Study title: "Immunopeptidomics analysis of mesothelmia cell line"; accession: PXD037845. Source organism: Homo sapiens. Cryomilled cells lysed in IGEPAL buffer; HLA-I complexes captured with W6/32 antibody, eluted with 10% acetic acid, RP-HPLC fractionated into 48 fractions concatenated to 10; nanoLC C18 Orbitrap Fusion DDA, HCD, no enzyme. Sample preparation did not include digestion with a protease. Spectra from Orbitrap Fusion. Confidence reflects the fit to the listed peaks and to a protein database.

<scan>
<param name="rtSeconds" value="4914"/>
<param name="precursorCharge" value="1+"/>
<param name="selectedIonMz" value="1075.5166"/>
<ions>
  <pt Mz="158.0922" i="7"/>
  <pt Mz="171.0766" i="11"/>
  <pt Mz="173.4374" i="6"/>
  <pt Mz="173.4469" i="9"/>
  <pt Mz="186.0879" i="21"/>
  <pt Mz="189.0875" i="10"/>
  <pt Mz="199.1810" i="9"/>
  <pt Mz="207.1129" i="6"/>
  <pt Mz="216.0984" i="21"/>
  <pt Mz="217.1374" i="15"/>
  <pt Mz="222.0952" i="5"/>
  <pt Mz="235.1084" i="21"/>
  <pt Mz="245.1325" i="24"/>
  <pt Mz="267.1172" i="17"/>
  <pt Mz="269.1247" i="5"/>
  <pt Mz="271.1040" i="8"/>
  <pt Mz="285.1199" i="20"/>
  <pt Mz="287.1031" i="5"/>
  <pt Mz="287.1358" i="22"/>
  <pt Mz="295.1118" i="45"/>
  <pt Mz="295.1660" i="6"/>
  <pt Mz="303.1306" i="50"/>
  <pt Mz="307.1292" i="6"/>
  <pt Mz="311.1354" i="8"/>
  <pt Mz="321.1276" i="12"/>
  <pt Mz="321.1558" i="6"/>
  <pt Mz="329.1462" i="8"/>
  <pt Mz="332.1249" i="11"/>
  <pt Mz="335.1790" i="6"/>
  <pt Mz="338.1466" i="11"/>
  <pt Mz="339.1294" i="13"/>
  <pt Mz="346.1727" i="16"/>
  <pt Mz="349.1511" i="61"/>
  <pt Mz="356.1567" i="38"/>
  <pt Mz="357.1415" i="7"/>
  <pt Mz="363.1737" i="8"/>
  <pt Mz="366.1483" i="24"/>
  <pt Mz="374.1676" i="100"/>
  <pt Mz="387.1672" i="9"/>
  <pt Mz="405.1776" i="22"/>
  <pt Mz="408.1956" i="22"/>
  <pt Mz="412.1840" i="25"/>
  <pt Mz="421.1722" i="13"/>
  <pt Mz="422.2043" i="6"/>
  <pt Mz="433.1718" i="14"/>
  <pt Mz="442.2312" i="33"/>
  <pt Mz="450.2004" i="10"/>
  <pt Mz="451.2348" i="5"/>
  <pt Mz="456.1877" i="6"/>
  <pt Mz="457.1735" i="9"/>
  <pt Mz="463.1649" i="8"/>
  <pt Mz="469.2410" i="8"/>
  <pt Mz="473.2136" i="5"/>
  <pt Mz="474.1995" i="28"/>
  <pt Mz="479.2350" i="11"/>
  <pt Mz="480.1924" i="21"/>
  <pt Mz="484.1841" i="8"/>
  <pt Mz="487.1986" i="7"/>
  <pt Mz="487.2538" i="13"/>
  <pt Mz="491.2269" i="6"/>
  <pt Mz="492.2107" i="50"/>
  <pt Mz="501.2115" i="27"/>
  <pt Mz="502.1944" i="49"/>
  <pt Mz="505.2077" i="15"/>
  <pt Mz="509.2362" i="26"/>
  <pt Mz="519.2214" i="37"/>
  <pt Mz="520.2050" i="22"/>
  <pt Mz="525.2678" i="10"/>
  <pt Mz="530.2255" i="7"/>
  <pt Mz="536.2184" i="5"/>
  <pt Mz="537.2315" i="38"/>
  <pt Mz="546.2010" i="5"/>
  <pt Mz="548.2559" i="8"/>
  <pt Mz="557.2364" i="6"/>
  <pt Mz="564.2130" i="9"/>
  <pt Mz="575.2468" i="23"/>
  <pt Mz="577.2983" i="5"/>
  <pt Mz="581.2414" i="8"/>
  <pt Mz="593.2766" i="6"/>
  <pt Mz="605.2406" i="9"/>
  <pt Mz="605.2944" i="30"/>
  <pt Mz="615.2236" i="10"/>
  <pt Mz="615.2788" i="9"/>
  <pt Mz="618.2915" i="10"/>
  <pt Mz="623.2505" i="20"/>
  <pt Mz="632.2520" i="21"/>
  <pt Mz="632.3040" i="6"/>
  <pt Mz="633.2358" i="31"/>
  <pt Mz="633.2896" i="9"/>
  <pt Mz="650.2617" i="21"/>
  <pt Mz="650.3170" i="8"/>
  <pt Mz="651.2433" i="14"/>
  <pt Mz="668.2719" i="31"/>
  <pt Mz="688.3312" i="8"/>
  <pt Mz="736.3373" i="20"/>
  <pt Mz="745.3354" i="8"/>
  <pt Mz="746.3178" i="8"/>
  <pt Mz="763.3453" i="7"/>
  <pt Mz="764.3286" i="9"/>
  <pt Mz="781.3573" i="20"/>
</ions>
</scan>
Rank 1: STNAYMLIY (almost certain, 99%)
Monoisotopic mass: 1074.5056 Da; Explained intensity: 38%; Backbone bonds with an ion: 6 of 8; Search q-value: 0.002; From protein: Ubiquitin carboxyl-terminal hydrolase 47 (USP47, Q96K76); Species: Homo sapiens; Order taken from the database: S1-T2, I8-Y9
What each peak is:
ion	m/z
y2	295.1660
b2	189.0875
b3	303.1306
b4	374.1676
b5	537.2315
b6	668.2719
b7	781.3573
b4-H2O	356.1567
b4-NH3	357.1415
b5-H2O	519.2214
b5-NH3	520.2050
b6-H2O	650.2617
b6-NH3	651.2433
b7-H2O	763.3453
b7-NH3	764.3286
a4	346.1727
a5	509.2362
int TNA-H2O	269.1247
int TNA	287.1358
int NAY	349.1511
int AYM	366.1483
int YML	408.1956
int TNAY	450.2004
int AYML	479.2350
int NAYM	480.1924